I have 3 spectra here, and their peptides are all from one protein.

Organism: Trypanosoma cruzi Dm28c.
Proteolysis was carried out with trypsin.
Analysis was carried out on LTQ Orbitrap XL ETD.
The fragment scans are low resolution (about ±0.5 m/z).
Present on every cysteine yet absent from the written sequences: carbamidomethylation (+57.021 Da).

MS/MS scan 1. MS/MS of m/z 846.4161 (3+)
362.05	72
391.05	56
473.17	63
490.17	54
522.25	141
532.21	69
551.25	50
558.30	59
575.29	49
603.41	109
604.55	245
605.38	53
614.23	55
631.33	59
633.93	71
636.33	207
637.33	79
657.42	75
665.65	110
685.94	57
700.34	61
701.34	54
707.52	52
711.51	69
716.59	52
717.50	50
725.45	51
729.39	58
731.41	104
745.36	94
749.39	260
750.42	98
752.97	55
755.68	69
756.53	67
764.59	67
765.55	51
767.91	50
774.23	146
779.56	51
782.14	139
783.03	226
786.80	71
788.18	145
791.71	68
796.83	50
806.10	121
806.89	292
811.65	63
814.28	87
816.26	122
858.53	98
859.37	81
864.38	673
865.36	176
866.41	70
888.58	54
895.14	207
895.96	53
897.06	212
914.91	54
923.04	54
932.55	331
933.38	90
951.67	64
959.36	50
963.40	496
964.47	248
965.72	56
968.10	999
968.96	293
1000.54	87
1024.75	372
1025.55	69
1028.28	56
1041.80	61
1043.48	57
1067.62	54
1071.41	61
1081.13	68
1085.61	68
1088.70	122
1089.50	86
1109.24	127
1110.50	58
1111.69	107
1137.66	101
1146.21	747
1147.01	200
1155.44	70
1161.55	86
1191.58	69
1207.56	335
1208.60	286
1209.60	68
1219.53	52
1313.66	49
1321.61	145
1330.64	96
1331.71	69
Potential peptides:
  VM(ox)DQIAAIDDKNPFVDLNEAFR, almost certain
Fragment assignments:
  968.10 y17^2
  1146.21 y20^2
  864.38 y7
  963.40 y8
  1024.75 y18^2
  1207.56 y10
  932.55 y16^2
  1208.60 y10 13C
  749.39 y6
  964.47 y8 13C
  604.55 y10^2
  783.03 y13^2
  897.06 y15^2
  636.33 y5
  895.14 b16^2
  865.36 y7 13C
  788.18 b14^2
  1321.61 y11
  522.25 y4
  1088.70 y19^2
  665.65 b12^2
  731.41 y6-H2O
  750.42 y6 13C
  858.53 b8
  1330.64 b12
  745.36 b7
  637.33 y5 13C
  362.05 b3
  1331.71 b12 13C
  1071.41 b10-NH3
  1110.50 y9
  490.17 b4
  1219.53 y21^2
  725.45 y12^2

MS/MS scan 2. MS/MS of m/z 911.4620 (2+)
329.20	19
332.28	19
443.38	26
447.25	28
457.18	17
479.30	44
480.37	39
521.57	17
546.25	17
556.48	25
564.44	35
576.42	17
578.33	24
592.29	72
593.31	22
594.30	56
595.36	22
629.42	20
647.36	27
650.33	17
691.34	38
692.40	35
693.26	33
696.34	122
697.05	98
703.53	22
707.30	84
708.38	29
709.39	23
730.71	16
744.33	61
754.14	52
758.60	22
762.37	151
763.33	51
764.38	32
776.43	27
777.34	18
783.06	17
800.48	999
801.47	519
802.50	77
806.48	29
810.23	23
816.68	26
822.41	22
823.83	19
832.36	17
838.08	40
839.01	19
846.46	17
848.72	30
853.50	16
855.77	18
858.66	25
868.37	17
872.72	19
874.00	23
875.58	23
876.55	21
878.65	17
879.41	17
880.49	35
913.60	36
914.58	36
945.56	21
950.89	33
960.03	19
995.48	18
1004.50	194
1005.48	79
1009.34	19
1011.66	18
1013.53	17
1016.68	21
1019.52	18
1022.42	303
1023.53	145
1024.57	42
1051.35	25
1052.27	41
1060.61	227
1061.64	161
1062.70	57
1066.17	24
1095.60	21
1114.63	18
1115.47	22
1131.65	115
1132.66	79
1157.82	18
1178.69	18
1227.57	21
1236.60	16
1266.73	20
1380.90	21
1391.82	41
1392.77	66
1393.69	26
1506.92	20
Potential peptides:
  DTVDPYAFIPFINGPR, almost certain
Fragment assignments:
  800.48 y7
  801.47 y7 13C
  1022.42 b9
  1060.61 y9
  1004.50 b9-H2O
  1061.64 y9 13C
  762.37 b7
  1023.53 b9 13C
  696.34 y12^2
  1131.65 y10
  1132.66 y10 13C
  1005.48 b9-H2O 13C
  744.33 b7-H2O
  763.33 b7 13C
  1391.82 y12
  691.34 b6
  913.60 y8
  443.38 y4
  556.48 y5
  703.53 y6
  1266.73 b11
  1506.92 y13
  329.20 y3

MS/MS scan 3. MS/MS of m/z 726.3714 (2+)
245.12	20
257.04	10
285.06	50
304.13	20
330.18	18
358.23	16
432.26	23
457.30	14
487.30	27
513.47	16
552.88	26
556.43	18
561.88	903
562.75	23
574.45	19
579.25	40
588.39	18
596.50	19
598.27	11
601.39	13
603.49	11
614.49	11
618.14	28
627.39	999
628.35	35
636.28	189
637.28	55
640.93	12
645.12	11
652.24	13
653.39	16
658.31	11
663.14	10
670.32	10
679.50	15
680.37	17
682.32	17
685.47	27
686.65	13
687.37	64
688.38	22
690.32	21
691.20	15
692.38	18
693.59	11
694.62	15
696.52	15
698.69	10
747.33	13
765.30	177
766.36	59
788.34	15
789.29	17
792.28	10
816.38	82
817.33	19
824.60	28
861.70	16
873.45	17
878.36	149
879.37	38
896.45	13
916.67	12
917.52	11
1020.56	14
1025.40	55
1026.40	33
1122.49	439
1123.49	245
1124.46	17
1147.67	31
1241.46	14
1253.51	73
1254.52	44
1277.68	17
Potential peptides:
  VVMPFLEGFQER, almost certain
Fragment assignments:
  627.39 y10^2
  561.88 y9^2
  1122.49 y9
  1123.49 y9 13C
  636.28 y5
  765.30 y6
  878.36 y7
  816.38 b7
  1253.51 y10
  687.37 b6
  766.36 y6 13C
  1025.40 y8
  637.28 y5 13C
  1254.52 y10 13C
  579.25 y4
  879.37 y7 13C
  1026.40 y8 13C
  552.88 y9-H2O^2
  432.26 y3
  688.38 b6 13C
  304.13 y2
  817.33 b7 13C

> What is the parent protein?
Cytochrome P450 (TCDM_06603, V5AWA4).

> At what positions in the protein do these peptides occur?
VMDQIAAIDDKNPFVDLNEAFR (197-218), VVMPFLEGFQER (262-273), DTVDPYAFIPFINGPR (488-503).

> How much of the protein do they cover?
50 of 573 residues, which is 9%.